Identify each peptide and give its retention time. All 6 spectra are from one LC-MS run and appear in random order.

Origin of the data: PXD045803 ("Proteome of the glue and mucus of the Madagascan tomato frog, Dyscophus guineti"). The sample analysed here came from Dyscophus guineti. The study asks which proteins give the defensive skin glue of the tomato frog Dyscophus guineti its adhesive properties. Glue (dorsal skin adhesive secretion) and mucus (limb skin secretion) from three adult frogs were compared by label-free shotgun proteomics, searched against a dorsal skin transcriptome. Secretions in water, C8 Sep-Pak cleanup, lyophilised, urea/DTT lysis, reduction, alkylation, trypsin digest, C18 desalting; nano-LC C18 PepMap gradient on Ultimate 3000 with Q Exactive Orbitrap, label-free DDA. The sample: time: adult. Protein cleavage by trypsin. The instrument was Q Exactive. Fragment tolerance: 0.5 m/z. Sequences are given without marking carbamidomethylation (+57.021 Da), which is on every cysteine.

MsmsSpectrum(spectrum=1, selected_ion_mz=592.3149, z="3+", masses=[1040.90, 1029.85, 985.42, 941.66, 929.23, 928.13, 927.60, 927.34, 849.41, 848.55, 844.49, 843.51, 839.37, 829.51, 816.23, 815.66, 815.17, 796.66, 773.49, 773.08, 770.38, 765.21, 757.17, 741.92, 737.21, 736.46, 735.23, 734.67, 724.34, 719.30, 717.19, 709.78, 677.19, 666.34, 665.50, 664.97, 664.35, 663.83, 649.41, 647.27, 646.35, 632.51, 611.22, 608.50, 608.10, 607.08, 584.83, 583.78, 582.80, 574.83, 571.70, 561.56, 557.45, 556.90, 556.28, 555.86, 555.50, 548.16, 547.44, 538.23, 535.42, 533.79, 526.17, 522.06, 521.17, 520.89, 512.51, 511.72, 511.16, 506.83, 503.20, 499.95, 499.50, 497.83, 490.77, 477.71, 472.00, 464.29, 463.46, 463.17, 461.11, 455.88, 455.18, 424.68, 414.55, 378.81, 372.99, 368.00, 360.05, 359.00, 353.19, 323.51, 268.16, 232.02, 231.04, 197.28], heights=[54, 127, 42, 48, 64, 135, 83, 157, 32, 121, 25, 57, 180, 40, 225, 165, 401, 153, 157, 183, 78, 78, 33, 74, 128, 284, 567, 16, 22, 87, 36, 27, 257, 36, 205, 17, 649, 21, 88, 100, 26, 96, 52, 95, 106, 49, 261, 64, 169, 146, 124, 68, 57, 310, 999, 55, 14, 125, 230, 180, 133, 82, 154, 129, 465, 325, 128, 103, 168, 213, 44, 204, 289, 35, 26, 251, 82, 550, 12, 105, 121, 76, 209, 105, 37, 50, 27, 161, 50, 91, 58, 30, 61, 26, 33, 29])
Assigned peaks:
m/z 231.04: b2
m/z 424.68: y8^2+
m/z 464.29: b9^2+
m/z 521.17: b10^2+
m/z 547.44: b11-18^2+
m/z 556.28: b11^2+
m/z 584.83: b12^2+
m/z 608.10: y12^2+
m/z 646.35: y6-18
m/z 647.27: y6-17
m/z 664.35: y6
m/z 735.23: y7
m/z 773.08: y15^2+
m/z 815.17: b16^2+
m/z 848.55: y8
m/z 849.41: y8 isotope
m/z 927.34: b9
ID: VMSSRPVAVIAGQTCAK
Probability correct: 99%
Alternatives: -
Elution time: 23.8 minutes

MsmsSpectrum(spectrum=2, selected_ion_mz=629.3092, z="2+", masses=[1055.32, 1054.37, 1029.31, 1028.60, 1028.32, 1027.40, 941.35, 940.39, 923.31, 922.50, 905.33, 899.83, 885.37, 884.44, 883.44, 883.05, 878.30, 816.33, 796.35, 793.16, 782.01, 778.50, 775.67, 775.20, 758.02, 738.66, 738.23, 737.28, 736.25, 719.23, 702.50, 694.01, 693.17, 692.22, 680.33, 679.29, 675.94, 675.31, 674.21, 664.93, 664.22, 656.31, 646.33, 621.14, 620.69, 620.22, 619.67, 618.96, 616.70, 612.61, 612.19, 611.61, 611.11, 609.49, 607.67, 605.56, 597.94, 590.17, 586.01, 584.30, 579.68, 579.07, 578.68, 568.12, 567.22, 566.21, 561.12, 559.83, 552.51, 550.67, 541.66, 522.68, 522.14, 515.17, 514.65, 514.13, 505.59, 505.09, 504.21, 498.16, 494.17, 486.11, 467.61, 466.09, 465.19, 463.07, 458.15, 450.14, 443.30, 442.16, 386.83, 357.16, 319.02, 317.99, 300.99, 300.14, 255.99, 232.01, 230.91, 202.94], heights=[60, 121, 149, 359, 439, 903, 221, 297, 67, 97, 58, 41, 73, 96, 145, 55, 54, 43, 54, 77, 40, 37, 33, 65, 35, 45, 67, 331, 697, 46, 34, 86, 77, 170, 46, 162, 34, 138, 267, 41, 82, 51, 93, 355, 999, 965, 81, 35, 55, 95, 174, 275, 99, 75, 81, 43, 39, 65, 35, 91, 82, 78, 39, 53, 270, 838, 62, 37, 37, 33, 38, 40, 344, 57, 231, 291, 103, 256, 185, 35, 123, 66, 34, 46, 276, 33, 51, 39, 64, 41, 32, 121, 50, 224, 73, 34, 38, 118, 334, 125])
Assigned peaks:
m/z 202.94: a2
m/z 230.91: b2
m/z 317.99: b3 or y3
m/z 442.16: y8^2+
m/z 465.19: y4
m/z 466.09: y4 isotope
m/z 494.17: a5
m/z 504.21: b5-18
m/z 514.13: y10^2+
m/z 522.14: b5
m/z 561.12: b6-18
m/z 566.21: y5
m/z 567.22: y5 isotope
m/z 579.07: b6
m/z 620.69: prec-18^2+
m/z 664.22: a7
m/z 674.21: b7-18
m/z 675.31: b7-18 isotope
m/z 679.29: y6
m/z 680.33: y6 isotope
m/z 692.22: b7
m/z 693.17: b7 isotope
m/z 719.23: y7-17
m/z 736.25: y7
m/z 737.28: y7 isotope
m/z 775.20: b8-18
m/z 883.44: y8
m/z 884.44: y8 isotope
m/z 940.39: y9 or b9
m/z 1027.40: y10
m/z 1028.32: y10 isotope
m/z 1054.37: b10
m/z 1055.32: b10 isotope
ID: TESGFGITFNGK
Probability correct: 99%
Alternatives: -
Elution time: 29.0 minutes

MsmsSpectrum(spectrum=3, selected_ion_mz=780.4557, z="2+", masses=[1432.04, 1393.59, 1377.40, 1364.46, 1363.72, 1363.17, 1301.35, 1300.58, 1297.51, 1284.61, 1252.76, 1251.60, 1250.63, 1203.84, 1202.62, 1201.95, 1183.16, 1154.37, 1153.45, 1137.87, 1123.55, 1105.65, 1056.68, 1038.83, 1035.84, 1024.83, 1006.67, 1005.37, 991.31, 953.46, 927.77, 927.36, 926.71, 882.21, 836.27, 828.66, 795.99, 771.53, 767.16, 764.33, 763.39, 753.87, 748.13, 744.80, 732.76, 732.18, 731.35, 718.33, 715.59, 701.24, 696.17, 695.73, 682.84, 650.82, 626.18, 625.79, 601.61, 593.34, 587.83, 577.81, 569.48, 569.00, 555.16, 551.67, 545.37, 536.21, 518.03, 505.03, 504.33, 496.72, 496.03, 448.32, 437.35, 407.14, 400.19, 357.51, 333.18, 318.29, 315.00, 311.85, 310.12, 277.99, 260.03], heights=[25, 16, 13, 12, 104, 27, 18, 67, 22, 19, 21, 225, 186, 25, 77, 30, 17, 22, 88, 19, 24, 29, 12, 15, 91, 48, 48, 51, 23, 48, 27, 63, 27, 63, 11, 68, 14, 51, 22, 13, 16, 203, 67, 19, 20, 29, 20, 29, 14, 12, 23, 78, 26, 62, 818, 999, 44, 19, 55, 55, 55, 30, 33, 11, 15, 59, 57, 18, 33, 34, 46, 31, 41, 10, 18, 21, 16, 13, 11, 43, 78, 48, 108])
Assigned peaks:
m/z 260.03: y2
m/z 310.12: b3
m/z 504.33: b5
m/z 555.16: y5
m/z 625.79: y12^2+
m/z 732.18: b7
m/z 927.36: y9
m/z 1005.37: b10
m/z 1153.45: y11
m/z 1154.37: y11 isotope
m/z 1250.63: y12
m/z 1300.58: b13
m/z 1363.72: y13
ID: VPIPPEVGSEPVVIK
Probability correct: 99%
Alternatives: -
Elution time: 30.9 minutes

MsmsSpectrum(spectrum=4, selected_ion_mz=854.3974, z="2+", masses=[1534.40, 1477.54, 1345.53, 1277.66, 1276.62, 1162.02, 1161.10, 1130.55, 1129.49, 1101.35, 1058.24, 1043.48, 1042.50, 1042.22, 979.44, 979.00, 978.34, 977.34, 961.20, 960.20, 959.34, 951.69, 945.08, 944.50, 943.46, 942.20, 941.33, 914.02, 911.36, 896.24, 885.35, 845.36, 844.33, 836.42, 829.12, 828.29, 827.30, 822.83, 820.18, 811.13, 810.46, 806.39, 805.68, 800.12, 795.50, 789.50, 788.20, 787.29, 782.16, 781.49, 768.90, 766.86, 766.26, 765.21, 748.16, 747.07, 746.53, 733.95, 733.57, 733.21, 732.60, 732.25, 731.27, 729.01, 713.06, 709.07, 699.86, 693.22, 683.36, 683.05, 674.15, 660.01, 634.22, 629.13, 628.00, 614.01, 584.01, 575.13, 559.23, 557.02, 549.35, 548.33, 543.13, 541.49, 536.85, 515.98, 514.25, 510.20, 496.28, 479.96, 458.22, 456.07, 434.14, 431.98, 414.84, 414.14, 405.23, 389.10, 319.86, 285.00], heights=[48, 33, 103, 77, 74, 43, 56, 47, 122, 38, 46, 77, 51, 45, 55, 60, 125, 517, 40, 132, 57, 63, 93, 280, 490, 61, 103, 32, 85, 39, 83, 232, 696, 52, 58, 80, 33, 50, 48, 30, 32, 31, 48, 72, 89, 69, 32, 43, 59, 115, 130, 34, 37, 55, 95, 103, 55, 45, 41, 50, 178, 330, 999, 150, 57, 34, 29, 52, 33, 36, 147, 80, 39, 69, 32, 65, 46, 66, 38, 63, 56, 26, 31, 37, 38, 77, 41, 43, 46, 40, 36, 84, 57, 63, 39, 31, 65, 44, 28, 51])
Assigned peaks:
m/z 431.98: b5
m/z 634.22: y6
m/z 731.27: y7
m/z 732.25: y7 isotope
m/z 747.07: b8-18
m/z 765.21: b8
m/z 827.30: y8-17
m/z 844.33: y8
m/z 943.46: y9
m/z 944.50: y9 isotope
m/z 959.34: b10-18
m/z 977.34: b10
m/z 978.34: b10 isotope
m/z 1042.50: y10
m/z 1129.49: y11
m/z 1130.55: y11 isotope
m/z 1276.62: y12
m/z 1345.53: b14-18
ID: GDSGDM[+15.9949]SVVLPSDSLGR
Probability correct: 99%
Alternatives: -
Elution time: 28.3 minutes

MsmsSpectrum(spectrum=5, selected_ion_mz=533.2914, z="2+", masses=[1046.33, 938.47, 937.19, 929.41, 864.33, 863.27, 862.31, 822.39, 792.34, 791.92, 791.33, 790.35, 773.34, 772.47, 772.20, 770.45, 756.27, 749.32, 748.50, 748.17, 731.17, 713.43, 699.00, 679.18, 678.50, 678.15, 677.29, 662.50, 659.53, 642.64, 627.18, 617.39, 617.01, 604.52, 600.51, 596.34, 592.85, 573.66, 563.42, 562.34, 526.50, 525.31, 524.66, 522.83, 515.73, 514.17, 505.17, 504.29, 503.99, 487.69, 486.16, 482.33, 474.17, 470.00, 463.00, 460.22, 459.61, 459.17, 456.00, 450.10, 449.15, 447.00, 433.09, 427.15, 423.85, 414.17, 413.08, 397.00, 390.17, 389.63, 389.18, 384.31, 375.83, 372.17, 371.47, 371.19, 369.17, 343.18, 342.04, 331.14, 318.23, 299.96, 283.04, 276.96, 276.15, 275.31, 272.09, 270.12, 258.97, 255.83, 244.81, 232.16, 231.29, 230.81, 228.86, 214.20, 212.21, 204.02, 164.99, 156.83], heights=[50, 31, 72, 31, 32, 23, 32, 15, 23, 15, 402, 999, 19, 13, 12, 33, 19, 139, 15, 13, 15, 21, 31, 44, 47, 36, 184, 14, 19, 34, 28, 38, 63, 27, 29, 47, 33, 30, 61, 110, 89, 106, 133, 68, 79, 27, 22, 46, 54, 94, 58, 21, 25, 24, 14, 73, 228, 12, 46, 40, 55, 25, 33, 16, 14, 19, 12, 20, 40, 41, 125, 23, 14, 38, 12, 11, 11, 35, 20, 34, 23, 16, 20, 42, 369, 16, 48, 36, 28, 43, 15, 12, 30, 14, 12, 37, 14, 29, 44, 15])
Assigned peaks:
m/z 204.02: y2
m/z 276.15: b2
m/z 318.23: y3
m/z 372.17: b3-17
m/z 389.18: b3
m/z 449.15: y4
m/z 459.61: y8^2+
m/z 486.16: b4-18
m/z 504.29: b4
m/z 562.34: y5
m/z 617.39: b5
m/z 677.29: y6
m/z 678.15: y6 isotope
m/z 790.35: y7
m/z 791.33: y7 isotope
m/z 862.31: b7
ID: FKIDLMNGK
Probability correct: 99%
Alternatives: -
Elution time: 27.2 minutes

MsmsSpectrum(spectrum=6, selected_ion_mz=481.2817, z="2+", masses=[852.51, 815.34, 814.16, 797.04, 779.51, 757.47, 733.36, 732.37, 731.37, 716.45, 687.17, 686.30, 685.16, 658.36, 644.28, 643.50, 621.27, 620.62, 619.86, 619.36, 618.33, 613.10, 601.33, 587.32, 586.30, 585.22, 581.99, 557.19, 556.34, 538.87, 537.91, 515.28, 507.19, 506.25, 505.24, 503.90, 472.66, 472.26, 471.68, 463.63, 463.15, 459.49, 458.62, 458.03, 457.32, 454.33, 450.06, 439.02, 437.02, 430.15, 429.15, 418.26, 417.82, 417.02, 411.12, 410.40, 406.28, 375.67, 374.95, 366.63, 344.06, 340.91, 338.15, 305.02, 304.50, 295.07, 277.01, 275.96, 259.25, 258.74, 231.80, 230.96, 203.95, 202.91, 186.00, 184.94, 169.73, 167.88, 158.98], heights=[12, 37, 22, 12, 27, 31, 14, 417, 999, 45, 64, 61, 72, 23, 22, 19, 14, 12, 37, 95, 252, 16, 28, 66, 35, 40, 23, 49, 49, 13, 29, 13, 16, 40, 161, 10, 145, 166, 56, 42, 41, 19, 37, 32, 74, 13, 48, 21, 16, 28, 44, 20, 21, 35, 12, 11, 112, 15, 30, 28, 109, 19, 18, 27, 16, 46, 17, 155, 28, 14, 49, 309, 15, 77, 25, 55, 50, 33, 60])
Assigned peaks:
m/z 230.96: b2
m/z 305.02: y3
m/z 344.06: b3
m/z 406.28: y4
m/z 457.32: b4
m/z 472.26: prec-18^2+
m/z 505.24: y5
m/z 506.25: y5 isotope
m/z 556.34: b5
m/z 601.33: y6-17
m/z 618.33: y6
m/z 619.36: y6 isotope
m/z 731.37: y7
m/z 732.37: y7 isotope
m/z 815.34: b8
ID: TELLVTGTK
Probability correct: 99%
Alternatives: -
Elution time: 22.4 minutes